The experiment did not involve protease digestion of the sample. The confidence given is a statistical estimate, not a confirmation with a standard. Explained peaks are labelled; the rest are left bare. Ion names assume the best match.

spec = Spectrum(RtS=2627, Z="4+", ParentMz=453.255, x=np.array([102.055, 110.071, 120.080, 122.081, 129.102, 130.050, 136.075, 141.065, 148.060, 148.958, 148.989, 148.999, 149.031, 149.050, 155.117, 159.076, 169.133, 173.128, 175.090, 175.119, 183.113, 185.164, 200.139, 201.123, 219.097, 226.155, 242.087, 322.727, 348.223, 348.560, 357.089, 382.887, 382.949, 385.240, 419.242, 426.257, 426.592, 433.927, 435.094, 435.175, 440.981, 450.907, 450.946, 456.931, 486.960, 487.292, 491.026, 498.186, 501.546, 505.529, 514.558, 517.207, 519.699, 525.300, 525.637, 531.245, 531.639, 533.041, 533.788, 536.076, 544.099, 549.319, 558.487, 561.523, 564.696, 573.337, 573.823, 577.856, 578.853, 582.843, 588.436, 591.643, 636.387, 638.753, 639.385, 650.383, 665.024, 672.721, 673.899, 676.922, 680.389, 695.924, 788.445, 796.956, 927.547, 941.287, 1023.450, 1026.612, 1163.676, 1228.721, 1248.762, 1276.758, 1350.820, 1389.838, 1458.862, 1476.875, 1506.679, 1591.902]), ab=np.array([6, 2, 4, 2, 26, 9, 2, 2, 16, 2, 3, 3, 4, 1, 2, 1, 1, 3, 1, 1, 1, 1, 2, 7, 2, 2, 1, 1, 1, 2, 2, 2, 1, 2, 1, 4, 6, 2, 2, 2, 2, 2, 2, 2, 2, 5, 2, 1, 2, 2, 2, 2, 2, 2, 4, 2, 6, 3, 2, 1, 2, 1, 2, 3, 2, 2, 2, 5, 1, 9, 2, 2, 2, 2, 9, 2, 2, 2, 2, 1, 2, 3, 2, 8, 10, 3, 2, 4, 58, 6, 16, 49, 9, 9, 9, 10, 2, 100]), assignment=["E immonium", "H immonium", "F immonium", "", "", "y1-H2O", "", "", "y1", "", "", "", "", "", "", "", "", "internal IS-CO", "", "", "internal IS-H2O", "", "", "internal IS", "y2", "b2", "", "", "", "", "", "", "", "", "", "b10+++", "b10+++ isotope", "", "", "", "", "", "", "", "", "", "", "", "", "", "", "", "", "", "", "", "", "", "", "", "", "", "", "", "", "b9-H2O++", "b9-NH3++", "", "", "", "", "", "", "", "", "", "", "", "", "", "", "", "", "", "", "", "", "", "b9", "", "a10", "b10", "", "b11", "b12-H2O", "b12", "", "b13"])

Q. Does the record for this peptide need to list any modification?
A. The answer is no.

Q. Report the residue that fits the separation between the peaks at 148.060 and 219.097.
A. Between the peaks lies a gap of 71.037, matching alanine (A), for which the residue mass is 71.037.

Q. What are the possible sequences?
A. KPRIIRFHDIISDAE
Conf.: 99%

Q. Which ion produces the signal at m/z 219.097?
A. Identity of m/z 219.097: y2 - the last 2 residues (AE), charge 1+.